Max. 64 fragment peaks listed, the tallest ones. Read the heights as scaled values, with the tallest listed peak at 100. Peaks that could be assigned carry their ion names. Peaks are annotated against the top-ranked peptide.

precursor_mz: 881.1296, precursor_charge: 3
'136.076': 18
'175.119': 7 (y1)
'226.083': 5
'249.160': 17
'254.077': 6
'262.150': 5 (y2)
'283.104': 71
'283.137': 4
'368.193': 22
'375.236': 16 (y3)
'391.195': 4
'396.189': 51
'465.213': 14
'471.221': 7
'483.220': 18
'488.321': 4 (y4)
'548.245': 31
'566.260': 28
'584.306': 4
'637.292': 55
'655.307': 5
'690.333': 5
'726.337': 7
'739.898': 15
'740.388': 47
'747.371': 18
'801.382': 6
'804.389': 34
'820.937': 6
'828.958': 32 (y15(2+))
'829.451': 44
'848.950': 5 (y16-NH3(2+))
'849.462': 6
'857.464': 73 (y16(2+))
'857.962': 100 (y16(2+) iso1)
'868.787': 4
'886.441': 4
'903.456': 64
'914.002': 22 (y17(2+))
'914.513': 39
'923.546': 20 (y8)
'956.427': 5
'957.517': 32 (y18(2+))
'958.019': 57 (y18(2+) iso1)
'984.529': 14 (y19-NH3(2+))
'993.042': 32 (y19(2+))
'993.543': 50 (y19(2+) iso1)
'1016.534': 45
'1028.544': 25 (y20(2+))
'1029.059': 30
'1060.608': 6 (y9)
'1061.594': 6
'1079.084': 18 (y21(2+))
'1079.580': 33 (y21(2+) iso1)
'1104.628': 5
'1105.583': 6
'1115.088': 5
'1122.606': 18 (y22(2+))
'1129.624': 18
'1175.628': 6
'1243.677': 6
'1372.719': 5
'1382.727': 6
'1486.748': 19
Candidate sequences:
1. [Acetyl]-NQLSTAASLGPSGLQNHGQHLILSR, very high, 99%
PTMs: acetylation on the N-terminus | Molecular formula: C112H185N37O37 | Monoisotopic mass: 2640.3732 Da | Error: -2.4 ppm | Bonds covered: 14 of 24 | Protein: Ligand-dependent corepressor (LCOR, Q96JN0) | Measured neutral mass: 2640.367 Da

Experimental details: The sample was taken from Homo sapiens. Peptides were produced with trypsin as the protease. Fragmentation was carried out by HCD.